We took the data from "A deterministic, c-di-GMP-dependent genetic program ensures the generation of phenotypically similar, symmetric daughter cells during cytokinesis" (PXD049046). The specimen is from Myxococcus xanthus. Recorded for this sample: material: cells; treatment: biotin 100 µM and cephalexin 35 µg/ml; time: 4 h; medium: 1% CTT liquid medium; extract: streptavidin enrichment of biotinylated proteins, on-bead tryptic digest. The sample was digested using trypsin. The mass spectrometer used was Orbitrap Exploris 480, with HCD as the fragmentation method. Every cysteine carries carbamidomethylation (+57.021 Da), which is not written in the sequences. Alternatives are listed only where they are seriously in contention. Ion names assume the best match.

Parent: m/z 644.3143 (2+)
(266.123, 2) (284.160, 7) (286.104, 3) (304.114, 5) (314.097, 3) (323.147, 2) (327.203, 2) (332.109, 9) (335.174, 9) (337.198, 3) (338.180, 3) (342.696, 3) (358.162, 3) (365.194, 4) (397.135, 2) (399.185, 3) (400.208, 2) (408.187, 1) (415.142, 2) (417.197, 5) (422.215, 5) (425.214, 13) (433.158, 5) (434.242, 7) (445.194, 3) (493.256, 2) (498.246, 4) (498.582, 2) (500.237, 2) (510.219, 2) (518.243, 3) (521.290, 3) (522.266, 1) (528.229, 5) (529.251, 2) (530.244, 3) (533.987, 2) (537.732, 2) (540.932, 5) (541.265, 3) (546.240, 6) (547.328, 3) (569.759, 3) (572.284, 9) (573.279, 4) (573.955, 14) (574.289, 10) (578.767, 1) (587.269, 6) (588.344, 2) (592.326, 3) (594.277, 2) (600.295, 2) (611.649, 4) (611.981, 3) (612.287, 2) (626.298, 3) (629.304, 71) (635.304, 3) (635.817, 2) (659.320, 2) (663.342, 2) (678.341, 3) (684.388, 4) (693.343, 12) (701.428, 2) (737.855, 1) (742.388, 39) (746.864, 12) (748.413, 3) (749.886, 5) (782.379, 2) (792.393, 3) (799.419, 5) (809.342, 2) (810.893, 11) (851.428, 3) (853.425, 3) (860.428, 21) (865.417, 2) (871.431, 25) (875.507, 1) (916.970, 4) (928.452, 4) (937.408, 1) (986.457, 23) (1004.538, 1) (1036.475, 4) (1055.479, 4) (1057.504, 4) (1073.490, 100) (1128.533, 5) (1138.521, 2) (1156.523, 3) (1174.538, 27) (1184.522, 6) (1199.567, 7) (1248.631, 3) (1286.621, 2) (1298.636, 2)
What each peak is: 338.180 = y2 +YR, 425.214 = y3 +S, 572.284 = y4 +F, 629.304 = y5 +G, 742.388 = y6 +L, 871.431 = y7 +E, 986.457 = y8 +D, 1073.490 = y9 +S, 1174.538 = y10 +T, 417.197 = b4, 546.240 = b5 +E, 659.320 = b6 +L, 408.187 = y3-NH3, 853.425 = y7-H2O, 1055.479 = y9-H2O, 1156.523 = y10-H2O, 578.767 = y10-H2O^2, 284.160 = b3-H2O, 399.185 = b4-H2O, 528.229 = b5-H2O, 518.243 = a5, 635.304 = p-H2O^2, 286.104 = TSD-H2O internal, 304.114 = TSD internal, 314.097 = SDE-H2O internal, 332.109 = SDE internal, 358.162 = DEL internal, 433.158 = TSDE internal, 445.194 = SDEL internal
Proposed sequence: LTSDELGFSYR, high, 99%
Monoisotopic mass: 1286.6143 Da
Mass error: -0.2 ppm
Share of listed intensity explained: 58%
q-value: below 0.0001
Observed mass: 1286.614 Da
Order not shown by the fragments: Y10-R11
Likely co-fragmented peptide: VIVGAHGVAAEEDHLVMGK [z=3] - 335.174 = y3, 434.242 = y4, 547.328 = y5, 684.388 = y6, 875.507 = b10, 928.452 = y8, 1057.504 = y9, 1128.533 = y10, 1199.567 = y11, 1298.636 = y12